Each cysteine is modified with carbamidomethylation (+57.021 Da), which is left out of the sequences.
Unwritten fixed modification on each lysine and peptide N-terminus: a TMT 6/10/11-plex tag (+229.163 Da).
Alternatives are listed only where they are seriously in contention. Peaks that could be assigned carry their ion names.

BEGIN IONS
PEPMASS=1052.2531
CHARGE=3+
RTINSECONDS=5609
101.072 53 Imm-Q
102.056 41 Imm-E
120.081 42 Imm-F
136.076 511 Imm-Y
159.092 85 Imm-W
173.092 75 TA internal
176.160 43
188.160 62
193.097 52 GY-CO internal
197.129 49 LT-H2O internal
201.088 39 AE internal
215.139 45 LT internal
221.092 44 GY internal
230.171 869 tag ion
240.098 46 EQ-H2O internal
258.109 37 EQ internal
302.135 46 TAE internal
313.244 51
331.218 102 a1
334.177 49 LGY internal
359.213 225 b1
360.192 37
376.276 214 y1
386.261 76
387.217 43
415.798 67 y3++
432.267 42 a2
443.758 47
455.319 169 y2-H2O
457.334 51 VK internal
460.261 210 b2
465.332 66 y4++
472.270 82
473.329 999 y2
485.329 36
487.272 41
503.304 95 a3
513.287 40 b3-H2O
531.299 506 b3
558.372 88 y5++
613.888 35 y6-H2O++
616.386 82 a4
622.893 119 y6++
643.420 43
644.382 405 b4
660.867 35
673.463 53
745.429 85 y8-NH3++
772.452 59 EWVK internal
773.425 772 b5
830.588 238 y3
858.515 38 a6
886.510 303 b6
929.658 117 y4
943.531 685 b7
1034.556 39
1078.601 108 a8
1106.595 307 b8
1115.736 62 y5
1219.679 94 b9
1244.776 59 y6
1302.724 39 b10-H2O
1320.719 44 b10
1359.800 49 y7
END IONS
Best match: ETAIELGYLTAEQFDEWVKPK [very high, 99%]
Calculated mass: 3153.7207 Da
Precursor error: +5.3 ppm
Explained intensity: 93%
Order taken from the database: A11-F14

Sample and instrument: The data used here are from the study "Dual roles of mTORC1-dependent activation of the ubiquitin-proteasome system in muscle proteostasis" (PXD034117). The sample was taken from Mus musculus. Sample details: material: skeletal muscle. The digesting enzyme was trypsin. Acquisition instrument: Q Exactive HF.